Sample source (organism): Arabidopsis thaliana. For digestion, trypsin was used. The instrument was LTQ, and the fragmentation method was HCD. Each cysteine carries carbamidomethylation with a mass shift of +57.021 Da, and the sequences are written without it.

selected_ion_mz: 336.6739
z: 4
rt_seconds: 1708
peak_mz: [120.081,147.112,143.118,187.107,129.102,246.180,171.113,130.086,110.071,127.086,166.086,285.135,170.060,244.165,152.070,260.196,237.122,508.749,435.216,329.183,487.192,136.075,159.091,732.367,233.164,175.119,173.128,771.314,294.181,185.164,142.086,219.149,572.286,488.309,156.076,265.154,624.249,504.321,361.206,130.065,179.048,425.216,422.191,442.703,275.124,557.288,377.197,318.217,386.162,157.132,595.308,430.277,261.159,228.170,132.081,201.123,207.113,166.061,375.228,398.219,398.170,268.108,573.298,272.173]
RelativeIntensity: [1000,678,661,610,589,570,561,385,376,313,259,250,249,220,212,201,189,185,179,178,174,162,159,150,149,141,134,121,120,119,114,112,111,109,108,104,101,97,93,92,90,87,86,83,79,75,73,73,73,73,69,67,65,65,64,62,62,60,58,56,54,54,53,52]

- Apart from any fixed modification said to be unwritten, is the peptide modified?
  No, none to report.

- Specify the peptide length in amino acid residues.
  11 residues.

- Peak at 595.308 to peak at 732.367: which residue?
  The difference is 137.059, which corresponds to histidine (H), residue mass 137.059.

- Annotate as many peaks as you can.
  {"imm F": 120.081, "y1": 147.112, "a2": 187.107, "y1-H2O": 129.102, "y2": 246.180, "y1-NH3": 130.086, "imm H": 110.071, "y8^2": 508.749, "y7^2": 435.216, "internal-HSFD": 487.192, "y6": 732.367, "y3": 361.206, "internal-FHH": 422.191, "y9^3": 377.197, "y5": 595.308, "y2-H2O": 228.170, "internal-IFH": 398.219}

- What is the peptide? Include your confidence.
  {"DVIFHHSFDVK": 0.99}

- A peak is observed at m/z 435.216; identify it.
  Assignment for m/z 435.216: y7^2, i.e. the last 7 residues (HHSFDVK), charge 2+.